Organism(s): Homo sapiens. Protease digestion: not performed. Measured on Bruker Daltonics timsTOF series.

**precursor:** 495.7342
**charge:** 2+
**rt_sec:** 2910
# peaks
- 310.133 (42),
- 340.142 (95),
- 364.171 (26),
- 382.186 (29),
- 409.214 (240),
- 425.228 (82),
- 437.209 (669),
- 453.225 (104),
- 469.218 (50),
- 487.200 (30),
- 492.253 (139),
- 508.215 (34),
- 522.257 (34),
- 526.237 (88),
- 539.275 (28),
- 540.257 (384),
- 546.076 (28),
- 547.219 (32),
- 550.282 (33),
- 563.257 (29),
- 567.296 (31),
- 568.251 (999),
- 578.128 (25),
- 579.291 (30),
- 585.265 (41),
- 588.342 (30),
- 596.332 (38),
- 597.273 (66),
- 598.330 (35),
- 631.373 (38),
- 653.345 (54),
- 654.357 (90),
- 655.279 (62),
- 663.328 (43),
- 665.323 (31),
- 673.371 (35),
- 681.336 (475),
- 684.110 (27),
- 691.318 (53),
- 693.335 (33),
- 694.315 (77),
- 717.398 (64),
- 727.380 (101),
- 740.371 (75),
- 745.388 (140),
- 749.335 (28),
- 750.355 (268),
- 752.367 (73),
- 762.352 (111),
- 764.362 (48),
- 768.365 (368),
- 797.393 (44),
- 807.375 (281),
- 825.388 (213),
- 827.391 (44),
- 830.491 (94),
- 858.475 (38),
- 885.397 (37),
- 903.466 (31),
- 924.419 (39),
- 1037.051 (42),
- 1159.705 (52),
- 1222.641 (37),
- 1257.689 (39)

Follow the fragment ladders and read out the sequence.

The 2+ precursor at m/z 495.7342 corresponds to a neutral mass of 989.454 Da.

y ladder, read from the C-terminal end, beginning with water plus a proton (19.018):
y? 310.133: +291.115 = a gap (could be Q + Y, in either order)
y? 691.318: +381.185 = a gap (residues unknown)
y? 762.352: +71.034 = A
Beyond the last y ion, up to the whole peptide (MH+): 228.11 = a gap (could be D + L/I, or E + V, or M + P, in either order)

b series, N-terminal end first, starting from the mass of a proton (1.007):
b? 437.209: +436.202 = a gap (residues unknown)
b? 568.251: +131.042 = M
b? 681.336: +113.085 = L/I
b? 768.365: +87.029 = S
b? 825.388: +57.023 = G
The gap from the last b ion to the whole peptide (MH+, less water) is 147.06, which corresponds to F

Across the two ladders, b 437.209 to the complement of y 691.318: 137.06 = H

Sequence with mass gaps: (228.11 Da)AHMLSGF. L = Leu or Ile.

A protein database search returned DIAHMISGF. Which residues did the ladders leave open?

228.11 Da is DI, whose residues add up to 228.111.
Calculated mass 989.464 Da; observed 989.454 Da.

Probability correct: 99%
Interpreted peaks:
310.133: y3
340.142: internal AHM
382.186: internal HMI
409.214: a4
437.209: b4
453.225: internal IAHM
469.218: internal HMIS
540.257: a5
568.251: b5
653.345: a6
663.328: b6-H2O
681.336: b6
691.318: y6
740.371: a7
750.355: b7-H2O
762.352: y7
768.365: b7
797.393: a8
807.375: b8-H2O
825.388: b8